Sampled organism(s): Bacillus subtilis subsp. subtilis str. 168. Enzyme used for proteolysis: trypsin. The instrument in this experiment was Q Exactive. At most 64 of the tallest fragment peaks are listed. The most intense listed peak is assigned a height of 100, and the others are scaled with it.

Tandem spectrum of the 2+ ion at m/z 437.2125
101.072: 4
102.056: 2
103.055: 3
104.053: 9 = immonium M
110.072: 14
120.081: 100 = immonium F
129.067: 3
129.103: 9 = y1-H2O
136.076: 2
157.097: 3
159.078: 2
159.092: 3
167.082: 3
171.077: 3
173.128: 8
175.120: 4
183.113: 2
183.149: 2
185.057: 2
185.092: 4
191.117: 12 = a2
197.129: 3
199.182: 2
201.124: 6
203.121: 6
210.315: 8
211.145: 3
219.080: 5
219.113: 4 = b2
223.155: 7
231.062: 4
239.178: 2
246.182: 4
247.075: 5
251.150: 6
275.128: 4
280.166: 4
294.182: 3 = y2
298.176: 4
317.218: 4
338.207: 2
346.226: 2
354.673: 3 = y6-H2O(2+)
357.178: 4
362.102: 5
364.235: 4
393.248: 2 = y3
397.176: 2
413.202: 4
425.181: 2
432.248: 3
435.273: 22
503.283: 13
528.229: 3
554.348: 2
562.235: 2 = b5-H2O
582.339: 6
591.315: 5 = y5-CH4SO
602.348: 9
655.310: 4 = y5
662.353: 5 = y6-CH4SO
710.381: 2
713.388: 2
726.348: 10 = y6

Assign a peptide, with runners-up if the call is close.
{"FADM[+15.9949]VFK": "95%"}